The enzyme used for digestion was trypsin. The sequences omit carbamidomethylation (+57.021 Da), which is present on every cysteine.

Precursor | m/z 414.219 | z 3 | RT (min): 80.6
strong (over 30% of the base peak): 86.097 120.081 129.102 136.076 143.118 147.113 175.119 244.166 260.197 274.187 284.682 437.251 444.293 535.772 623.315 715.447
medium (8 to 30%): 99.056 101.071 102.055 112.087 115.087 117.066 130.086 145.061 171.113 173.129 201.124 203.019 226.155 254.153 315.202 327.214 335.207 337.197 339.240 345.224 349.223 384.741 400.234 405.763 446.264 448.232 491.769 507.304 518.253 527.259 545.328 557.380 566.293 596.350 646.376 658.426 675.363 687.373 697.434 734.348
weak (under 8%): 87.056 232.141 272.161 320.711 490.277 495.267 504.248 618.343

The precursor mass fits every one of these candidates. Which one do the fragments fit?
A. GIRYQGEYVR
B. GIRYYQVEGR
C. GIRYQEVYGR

Candidate A: GIRYQGEYVR. The number of matched b and y ions is 10 for A, 6 for B and 8 for C.

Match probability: 0.99
Annotated peaks:
- 86.097: Imm-L/I
- 136.076: Imm-Y
- 143.118: a(2)
- 437.251: y(3)
- 623.315: y(5)
- 535.772: y(8)²⁺
- 175.119: y(1)
- 274.187: y(2)
- 327.214: b(3)
- 527.259: y(8)-NH3²⁺
- 102.055: Imm-E
- 566.293: y(4)
- 171.113: b(2)
- 101.071: Imm-Q
- 675.363: b(6)
- 448.232: int RYQ
- 112.087: Imm-R-NH3
- 734.348: y(6)-NH3
- 490.277: b(4)
Likely also present: LGTLVLGR (2+), giving y(2) 232.141, b(3) 272.161, y(3) 345.224, y(4) 444.293, y(5) 557.380, y(6) 658.426, y(7) 715.447